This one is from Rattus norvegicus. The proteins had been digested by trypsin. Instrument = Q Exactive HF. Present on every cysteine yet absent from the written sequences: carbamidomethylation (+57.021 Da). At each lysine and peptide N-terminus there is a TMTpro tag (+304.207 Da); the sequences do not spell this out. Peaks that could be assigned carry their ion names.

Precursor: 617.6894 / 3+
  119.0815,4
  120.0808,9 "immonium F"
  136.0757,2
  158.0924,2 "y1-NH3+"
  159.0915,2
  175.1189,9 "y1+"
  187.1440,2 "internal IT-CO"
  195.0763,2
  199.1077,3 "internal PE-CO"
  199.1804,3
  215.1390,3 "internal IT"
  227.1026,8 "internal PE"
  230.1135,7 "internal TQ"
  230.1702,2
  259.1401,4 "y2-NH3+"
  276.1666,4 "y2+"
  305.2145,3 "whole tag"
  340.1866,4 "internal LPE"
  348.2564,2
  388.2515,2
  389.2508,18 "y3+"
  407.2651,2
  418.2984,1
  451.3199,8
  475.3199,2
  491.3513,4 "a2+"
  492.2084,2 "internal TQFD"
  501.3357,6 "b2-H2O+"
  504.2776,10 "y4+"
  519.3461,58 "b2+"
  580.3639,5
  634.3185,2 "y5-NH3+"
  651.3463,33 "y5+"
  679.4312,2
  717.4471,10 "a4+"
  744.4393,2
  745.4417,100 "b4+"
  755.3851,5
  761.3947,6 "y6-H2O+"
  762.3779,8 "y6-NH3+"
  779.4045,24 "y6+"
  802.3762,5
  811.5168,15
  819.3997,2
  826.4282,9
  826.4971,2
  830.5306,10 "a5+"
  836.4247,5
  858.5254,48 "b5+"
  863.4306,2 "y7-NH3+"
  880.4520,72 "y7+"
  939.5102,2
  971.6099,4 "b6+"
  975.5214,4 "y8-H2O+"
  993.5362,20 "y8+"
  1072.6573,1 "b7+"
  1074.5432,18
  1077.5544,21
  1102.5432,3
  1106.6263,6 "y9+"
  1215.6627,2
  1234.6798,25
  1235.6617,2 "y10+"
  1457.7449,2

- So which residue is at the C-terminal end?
  Arginine [R].

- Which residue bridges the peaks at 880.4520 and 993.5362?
  The interval measures 113.0842 and matches leucine or isoleucine (L/I), residue mass 113.0841.

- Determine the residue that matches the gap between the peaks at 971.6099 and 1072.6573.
  Gap: 101.0474 | Match: threonine (T) | Residue mass: 101.0477

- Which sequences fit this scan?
  TLPELITQFDLTR
Estimated confidence: 99%
Probable second peptide in the scan: AYSEALAAFGNGALFVEK (4+), giving y1+ 451.3199, y2+ 580.3639, y3+ 679.4312, b4+ 755.3851, b5+ 826.4282, y4+ 826.4971, b6+ 939.5102